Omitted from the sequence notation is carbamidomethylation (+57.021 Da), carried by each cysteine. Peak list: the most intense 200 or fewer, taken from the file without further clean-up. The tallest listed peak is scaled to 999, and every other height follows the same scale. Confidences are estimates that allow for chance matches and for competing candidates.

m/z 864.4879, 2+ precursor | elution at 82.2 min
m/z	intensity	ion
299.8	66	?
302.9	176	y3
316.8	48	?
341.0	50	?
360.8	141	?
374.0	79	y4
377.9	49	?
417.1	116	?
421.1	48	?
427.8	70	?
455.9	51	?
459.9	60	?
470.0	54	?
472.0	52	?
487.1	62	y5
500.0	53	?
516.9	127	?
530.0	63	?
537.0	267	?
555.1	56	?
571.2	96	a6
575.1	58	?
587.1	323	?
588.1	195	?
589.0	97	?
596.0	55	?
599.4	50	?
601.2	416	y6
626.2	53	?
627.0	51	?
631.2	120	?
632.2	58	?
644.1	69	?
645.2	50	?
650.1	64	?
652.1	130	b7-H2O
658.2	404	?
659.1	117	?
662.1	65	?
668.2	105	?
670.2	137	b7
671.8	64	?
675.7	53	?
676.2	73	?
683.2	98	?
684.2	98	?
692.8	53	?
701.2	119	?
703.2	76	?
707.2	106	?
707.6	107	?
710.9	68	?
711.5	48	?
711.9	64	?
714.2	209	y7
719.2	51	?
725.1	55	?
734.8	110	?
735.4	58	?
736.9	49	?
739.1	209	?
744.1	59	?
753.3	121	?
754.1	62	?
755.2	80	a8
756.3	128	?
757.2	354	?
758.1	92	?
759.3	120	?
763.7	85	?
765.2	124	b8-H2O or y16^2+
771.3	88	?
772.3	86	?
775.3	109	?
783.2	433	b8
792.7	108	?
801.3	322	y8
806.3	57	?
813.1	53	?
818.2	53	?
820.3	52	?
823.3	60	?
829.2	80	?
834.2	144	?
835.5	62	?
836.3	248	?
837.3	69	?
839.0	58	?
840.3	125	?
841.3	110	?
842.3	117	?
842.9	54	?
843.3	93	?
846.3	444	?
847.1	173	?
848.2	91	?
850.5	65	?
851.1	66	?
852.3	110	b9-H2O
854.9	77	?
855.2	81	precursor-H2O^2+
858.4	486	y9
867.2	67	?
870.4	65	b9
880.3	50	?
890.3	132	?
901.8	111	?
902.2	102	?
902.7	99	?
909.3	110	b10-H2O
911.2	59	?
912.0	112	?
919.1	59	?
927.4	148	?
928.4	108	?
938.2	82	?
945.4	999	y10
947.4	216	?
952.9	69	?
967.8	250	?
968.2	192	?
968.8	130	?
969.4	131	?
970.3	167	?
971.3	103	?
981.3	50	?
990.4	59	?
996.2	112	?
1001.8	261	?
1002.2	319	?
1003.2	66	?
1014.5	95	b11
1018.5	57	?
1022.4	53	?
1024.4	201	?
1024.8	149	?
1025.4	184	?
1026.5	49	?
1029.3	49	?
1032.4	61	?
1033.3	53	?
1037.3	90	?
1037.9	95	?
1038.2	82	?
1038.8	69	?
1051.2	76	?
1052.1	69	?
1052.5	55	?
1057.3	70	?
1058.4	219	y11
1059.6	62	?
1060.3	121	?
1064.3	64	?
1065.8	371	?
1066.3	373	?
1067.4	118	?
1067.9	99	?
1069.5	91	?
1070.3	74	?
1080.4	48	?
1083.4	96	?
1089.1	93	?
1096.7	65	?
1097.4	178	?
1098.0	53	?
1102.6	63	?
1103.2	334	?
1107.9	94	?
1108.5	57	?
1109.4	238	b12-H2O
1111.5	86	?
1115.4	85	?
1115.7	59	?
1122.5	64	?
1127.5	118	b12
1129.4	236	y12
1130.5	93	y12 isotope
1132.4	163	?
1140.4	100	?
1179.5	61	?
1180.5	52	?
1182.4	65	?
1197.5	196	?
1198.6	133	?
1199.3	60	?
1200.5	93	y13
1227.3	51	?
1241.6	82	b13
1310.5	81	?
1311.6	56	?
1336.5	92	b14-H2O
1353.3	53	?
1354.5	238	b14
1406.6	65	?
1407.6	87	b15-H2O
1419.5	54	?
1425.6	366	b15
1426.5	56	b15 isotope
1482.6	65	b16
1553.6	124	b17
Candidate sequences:
- VVIDTAALSGSINLAGAR (very high, 99%)
Elemental formula: C74H130N22O25
Monoisotopic mass: 1726.9577 Da
Error: +2.0 ppm
Cleavages seen: 13 of 17
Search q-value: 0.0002
Neutral mass: 1726.961 Da
Order taken from the database: V1-T5

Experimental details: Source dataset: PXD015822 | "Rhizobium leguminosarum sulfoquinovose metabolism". The sample is from Rhizobium cf. leguminosarum. Recorded for this sample: material: whole cell lysate; treatment: sulfoquinovose. The digest was prepared with trypsin. Tandem mass spectra were obtained on LTQ Orbitrap Elite by means of CID fragmentation. MS2 resolution: low (0.5 m/z tolerance).